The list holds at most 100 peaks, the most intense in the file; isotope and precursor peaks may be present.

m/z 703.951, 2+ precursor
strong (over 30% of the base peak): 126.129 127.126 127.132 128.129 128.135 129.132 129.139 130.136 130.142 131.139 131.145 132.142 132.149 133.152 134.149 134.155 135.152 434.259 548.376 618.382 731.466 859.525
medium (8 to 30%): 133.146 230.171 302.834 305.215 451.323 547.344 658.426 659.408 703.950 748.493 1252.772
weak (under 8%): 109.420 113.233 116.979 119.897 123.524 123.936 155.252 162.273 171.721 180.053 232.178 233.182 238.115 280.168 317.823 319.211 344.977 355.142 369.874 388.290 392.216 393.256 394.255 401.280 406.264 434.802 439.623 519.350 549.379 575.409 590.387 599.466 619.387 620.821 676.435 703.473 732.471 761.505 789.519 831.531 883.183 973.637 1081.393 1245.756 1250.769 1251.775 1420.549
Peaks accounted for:
* 451.323 = y1 +K(tmtpro)
* 548.376 = y2 +P
* 676.435 = y3 +Q
* 789.519 = y4 +L
* 973.637 = y6 +LA
* 434.259 = b1 +(tmtpro)-E
* 547.344 = b2 +L
* 618.382 = b3 +A
* 731.466 = b4 +L
* 859.525 = b5 +Q
* 658.426 = y3-18
* 659.408 = y3-17
* 406.264 = a1
* 519.350 = a2
* 590.387 = a3
* 703.473 = a4
* 831.531 = a5
* 703.950 = prec(2+)
* 305.215 = cleaved tag
* 126.129 = reporter ion
* 127.126 = reporter ion
* 127.132 = reporter ion
* 128.129 = reporter ion
* 128.135 = reporter ion
* 129.132 = reporter ion
* 129.139 = reporter ion
* 130.136 = reporter ion
* 130.142 = reporter ion
* 131.139 = reporter ion
* 131.145 = reporter ion
* 132.142 = reporter ion
* 132.149 = reporter ion
* 133.146 = reporter ion
* 133.152 = reporter ion
* 134.149 = reporter ion
* 134.155 = reporter ion
* 135.152 = reporter ion
* 549.379 = y2 isotope
* 619.387 = b3 isotope
* 732.471 = b4 isotope
Top hit: (tmtpro)-ELALQPK(tmtpro)
Estimated probability: 99%
Modifications: a TMTpro tag on the N-terminus and a TMTpro tag on K7
Molecular formula: C52[13C]14H113N11[15N]4O17
Theoretical neutral mass: 1405.8790 Da
Matched intensity: 90%
Bonds covered: 6 of 6
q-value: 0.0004
Neutral mass: 1405.887 Da
Order taken from the database: none

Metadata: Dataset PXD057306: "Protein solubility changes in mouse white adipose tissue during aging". Sample organism: Mus musculus. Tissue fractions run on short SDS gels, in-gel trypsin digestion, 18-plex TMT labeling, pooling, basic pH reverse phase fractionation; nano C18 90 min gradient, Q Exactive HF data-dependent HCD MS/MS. Sample details: run type: fraction series; material: white adipose tissue; fraction: basic pH reverse phase fraction 34. Digested with trypsin. The peptide ions were fragmented by HCD; the mass spectrometer was Q Exactive HF.